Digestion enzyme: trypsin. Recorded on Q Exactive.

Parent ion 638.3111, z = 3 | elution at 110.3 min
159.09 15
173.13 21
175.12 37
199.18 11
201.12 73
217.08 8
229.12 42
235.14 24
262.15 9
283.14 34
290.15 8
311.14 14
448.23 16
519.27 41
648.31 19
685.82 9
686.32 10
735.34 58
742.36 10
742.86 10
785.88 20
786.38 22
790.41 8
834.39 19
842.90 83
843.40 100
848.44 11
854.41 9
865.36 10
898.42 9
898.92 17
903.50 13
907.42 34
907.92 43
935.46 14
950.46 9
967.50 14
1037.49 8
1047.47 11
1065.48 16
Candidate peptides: {"VENSLNEGLSLSEAWSR + a sodium ion in place of a proton (+21.982 Da) (site open)": "high, 90%"}
Peak annotations: 175.12 -> y1, 262.15 -> y2, 448.23 -> y3, 519.27 -> y4, 648.31 -> y5, 735.34 -> y6, 848.44 -> y7, 935.46 -> y8, 685.82 -> y12(2+), 742.36 -> y13(2+), 785.88 -> y14(2+), 842.90 -> y15(2+), 907.42 -> y16(2+), 229.12 -> b2, 865.36 -> b8, 1065.48 -> b10, 834.39 -> y15-NH3(2+), 898.42 -> y16-H2O(2+), 898.92 -> y16-NH3(2+), 1047.47 -> b10-H2O, 201.12 -> a2, 1037.49 -> a10, 217.08 -> int(SE), 159.09 -> imm(W), 686.32 -> y12(2+) iso1, 742.86 -> y13(2+) iso1, 786.38 -> y14(2+) iso1, 843.40 -> y15(2+) iso1, 907.92 -> y16(2+) iso1